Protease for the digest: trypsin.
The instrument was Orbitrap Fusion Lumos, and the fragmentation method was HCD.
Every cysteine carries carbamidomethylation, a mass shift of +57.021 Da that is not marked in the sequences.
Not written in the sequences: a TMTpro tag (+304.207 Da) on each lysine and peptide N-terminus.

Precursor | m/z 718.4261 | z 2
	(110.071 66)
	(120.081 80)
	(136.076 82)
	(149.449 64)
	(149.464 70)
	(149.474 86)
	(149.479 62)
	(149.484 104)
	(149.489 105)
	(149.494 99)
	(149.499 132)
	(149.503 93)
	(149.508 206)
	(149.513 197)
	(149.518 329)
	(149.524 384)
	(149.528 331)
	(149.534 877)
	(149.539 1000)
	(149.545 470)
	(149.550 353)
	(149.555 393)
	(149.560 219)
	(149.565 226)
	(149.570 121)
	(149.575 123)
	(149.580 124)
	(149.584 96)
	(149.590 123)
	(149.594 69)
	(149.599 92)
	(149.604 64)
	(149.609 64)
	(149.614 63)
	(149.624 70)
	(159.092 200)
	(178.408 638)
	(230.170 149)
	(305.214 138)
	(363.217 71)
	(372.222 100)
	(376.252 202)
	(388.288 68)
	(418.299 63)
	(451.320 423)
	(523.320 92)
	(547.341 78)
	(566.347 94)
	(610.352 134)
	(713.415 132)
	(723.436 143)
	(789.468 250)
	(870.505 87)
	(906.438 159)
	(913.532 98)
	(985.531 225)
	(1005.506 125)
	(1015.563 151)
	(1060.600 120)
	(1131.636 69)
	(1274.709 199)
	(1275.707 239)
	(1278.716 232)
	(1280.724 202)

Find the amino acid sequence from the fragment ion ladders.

Precursor m/z 718.4261 at 2+ works out to 1434.838 Da neutral mass.

y fragments, read from the C-terminus, starting with one water and one proton (19.018):
y1 451.320: +432.302 = K(+304.21)
y2 566.347: +115.027 = D
y3 713.415: +147.068 = F
y5 913.532: +200.117 = a gap (could be L/I + S, or T + V, in either order)
y6 1060.600: +147.068 = F
Intact peptide (MH+) less the final y ion: 375.24 = A with the terminal +304.21

From a start of one proton (1.007), the b ions read from the N-terminal end:
b1 376.252: +375.245 = A with the terminal +304.21
b2 523.320: +147.068 = F
b3 610.352: +87.032 = S
b4 723.436: +113.084 = L/I
b5 870.505: +147.069 = F
b6 985.531: +115.026 = D
MH+ - H2O - last b ion: 432.30 = K(+304.21)

Assigned peptide AFSLFDK, theoretical mass 1434.837 Da. Caveat: nothing in these steps tells L from I.

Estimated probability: 99%
Interpreted peaks:
120.081  imm. F
305.214  tag ion
376.252  b1
451.320  y1
523.320  b2
566.347  y2
610.352  b3
713.415  y3
723.436  b4
870.505  b5
913.532  y5
985.531  b6
1060.600  y6